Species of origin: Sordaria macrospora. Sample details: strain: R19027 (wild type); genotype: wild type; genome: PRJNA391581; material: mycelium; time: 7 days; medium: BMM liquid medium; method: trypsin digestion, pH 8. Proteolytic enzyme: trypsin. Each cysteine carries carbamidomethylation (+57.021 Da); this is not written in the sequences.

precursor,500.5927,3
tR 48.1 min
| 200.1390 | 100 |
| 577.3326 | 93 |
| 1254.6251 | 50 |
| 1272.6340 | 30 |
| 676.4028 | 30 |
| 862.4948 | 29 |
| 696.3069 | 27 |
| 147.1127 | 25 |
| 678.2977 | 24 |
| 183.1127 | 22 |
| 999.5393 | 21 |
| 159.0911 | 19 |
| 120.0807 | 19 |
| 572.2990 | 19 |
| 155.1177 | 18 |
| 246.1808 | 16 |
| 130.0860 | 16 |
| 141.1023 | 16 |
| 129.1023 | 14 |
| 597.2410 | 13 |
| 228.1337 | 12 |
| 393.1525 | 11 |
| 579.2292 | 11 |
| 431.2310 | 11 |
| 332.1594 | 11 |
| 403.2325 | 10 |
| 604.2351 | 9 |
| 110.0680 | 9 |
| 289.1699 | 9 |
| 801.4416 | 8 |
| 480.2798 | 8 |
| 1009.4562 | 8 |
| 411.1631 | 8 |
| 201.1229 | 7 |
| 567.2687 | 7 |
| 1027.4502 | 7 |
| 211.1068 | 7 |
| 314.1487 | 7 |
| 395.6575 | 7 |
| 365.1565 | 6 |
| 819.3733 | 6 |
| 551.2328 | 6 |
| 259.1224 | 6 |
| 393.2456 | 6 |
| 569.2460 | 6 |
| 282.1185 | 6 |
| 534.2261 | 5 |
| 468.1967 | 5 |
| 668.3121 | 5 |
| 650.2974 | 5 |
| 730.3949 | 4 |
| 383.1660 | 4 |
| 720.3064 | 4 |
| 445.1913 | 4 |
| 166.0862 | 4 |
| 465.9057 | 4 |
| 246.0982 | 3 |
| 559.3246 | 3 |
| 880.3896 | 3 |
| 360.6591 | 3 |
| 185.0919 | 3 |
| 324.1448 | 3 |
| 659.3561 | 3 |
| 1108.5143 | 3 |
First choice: NIEGSHWVPSFVK
Match probability: 0.99
Modifications: none; Elemental formula: C70H102N18O19; Mass error: -0.4 ppm; Backbone bonds with an ion: 9 of 12; From protein: Isoleucine--tRNA ligase, cytoplasmic (SMACR_07812, A0A8S8ZH26); Species: Sordaria macrospora; Stretches of unproven order: N1-I2, G4-S5, H6-W7
Peak labels: {"imm(F)": 120.0807, "y1-H2O": 129.1023, "y1-NH3": 130.0860, "y1": 147.1127, "imm(W)": 159.0911, "int(PS)": 185.0919, "a2": 200.1390, "b2-NH3": 211.1068, "b2": 228.1337, "y2": 246.1808, "int(GSH)": 282.1185, "y5++": 289.1699, "int(PSF-H2O)": 314.1487, "int(HW)": 324.1448, "int(PSF)": 332.1594, "y3": 393.2456, "int(EGSH)": 411.1631, "int(VPSF)": 431.2310, "int(GSHW)": 468.1967, "y4": 480.2798, "y5-H2O": 559.3246, "y10++": 572.2990, "y5": 577.3326, "y6": 676.4028, "y8": 999.5393, "y11-H2O": 1254.6251, "y11": 1272.6340}